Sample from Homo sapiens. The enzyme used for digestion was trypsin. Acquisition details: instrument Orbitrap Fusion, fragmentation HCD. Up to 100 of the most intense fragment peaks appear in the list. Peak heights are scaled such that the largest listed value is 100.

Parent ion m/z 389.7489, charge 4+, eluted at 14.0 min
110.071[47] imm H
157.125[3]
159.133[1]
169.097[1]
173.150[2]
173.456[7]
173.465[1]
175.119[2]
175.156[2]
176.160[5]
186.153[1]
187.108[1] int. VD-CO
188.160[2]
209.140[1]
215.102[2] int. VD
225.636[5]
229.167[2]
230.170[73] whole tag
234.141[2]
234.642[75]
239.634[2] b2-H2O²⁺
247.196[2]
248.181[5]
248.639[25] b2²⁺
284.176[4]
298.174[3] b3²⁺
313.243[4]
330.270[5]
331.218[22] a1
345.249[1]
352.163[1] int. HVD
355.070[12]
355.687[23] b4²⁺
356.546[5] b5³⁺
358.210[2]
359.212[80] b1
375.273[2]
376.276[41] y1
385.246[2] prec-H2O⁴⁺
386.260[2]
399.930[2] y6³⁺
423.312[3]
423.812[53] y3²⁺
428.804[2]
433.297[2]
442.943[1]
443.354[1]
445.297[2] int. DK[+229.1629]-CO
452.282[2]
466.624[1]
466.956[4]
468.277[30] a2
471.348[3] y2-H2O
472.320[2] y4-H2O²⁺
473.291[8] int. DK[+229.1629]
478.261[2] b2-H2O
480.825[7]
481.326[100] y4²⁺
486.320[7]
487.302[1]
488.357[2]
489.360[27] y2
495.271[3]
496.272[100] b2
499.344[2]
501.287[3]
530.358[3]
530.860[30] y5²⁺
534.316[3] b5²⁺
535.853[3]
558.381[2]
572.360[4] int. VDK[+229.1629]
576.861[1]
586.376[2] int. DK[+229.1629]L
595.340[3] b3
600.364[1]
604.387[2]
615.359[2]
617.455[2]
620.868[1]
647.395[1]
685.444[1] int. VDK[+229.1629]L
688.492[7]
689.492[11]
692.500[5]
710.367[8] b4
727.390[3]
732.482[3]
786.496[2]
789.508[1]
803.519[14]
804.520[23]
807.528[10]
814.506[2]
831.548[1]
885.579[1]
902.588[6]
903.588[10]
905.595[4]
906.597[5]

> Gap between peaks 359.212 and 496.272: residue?
Gap 137.060: histidine (H), residue mass 137.059.

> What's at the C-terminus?
It is lysine (K).

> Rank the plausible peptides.
[+229.1629]-EHVDK[+229.1629]LK[+229.1629], 0.99

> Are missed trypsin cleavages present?
Yes, 1; the enzyme did not cut after K5.